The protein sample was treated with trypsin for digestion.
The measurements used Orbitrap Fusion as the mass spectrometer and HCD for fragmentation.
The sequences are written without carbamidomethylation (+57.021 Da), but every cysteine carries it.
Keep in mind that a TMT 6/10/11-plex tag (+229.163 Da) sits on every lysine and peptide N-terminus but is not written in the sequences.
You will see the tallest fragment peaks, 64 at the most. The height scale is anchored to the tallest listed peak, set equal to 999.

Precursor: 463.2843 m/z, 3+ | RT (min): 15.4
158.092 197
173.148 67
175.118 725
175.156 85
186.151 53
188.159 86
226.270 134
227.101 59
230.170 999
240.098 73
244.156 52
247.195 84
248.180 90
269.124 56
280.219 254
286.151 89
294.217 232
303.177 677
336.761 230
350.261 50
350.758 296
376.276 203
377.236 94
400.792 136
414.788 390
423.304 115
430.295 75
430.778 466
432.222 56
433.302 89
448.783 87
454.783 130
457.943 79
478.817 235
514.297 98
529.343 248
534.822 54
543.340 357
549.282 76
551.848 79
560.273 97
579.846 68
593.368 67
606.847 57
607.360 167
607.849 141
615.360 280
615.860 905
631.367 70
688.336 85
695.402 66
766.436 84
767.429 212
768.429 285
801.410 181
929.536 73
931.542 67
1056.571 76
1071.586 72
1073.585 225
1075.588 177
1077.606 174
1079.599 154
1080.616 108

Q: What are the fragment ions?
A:
158.092: y1-NH3
175.118: y1
230.170: intact tag
286.151: y2-NH3
294.217: b1++
303.177: y2
350.758: b2++
414.788: b3++
432.222: y3
478.817: b4++
534.822: b5-NH3++
543.340: b5++
560.273: y4
688.336: y5

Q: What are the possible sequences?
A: KIQQEQR
Estimated confidence: 90%
Other possibilities: KLQQEQR - 5%

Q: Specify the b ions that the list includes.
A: b1, b2, b3, b4 and b5.

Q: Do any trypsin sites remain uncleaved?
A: Yes: after K1 (1 in all).